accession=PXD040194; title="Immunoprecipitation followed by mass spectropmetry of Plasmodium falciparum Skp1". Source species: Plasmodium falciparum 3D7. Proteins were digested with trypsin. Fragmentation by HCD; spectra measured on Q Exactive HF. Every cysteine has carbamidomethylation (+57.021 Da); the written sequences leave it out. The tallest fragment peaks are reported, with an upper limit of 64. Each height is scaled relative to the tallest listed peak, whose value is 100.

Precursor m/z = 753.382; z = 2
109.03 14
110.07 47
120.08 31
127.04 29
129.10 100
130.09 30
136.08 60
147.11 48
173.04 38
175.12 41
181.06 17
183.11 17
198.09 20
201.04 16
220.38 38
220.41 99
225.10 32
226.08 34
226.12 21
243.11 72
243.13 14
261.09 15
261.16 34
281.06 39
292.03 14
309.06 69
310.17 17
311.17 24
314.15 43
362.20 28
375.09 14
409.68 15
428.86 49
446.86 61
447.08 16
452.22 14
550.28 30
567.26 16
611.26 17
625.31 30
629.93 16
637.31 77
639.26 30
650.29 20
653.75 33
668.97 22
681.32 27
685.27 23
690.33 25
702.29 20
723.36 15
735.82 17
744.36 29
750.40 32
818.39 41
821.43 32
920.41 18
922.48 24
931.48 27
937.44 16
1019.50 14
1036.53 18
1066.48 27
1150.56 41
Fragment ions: {"147.11": "y1 +K", "261.16": "y2 +N", "362.20": "y3 +T", "550.28": "y5 +ST", "637.31": "y6 +S", "750.40": "y7 +I", "821.43": "y8 +A", "922.48": "y9 +T", "1036.53": "y10 +N", "1150.56": "y11 +N", "243.11": "b2 +QN", "129.10": "y1-H2O", "130.09": "y1-NH3", "1019.50": "y10-NH3", "225.10": "b2-H2O", "226.08": "b2-NH3", "452.22": "b4-H2O"}
Hits:
1. QNINNTAISSTTNK (confidence 0.99)
Modified residues: none | Chemical formula: C60H104N20O25 | Calculated monoisotopic mass: 1504.7481 Da | Backbone bonds with an ion: 11 of 13 | Neutral mass: 1504.749 Da